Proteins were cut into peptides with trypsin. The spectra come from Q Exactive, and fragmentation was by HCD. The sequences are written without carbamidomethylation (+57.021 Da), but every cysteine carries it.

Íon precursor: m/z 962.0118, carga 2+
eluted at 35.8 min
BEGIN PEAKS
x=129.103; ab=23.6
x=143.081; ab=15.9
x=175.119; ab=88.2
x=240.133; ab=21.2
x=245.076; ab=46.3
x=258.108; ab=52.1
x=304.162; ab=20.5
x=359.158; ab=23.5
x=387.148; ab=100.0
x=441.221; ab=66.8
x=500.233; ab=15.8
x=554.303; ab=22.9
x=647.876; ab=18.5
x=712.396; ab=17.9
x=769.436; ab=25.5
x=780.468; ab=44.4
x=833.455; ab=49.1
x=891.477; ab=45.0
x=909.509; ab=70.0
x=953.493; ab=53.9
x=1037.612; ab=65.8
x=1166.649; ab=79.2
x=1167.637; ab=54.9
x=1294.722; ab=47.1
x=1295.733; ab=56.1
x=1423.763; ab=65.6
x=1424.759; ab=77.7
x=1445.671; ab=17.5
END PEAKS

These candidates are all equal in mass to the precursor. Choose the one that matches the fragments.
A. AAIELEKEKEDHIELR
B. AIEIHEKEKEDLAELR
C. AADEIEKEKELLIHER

C, i.e. AADEIEKEKELLIHER. Tally of matched b and y ions: 2 for A, 1 for B and 16 for C.

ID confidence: 0.99
Interpreted peaks:
m/z 143.081: b2
m/z 175.119: y1
m/z 245.076: internal DE
m/z 258.108: b3
m/z 304.162: y2
m/z 387.148: b4
m/z 441.221: y3
m/z 500.233: b5
m/z 554.303: y4
m/z 647.876: y10++
m/z 712.396: y11++
m/z 780.468: y6
m/z 833.455: y13++
m/z 909.509: y7
m/z 953.493: parent-NH3++
m/z 1037.612: y8
m/z 1166.649: y9
m/z 1423.763: y11
m/z 1424.759: y11 13C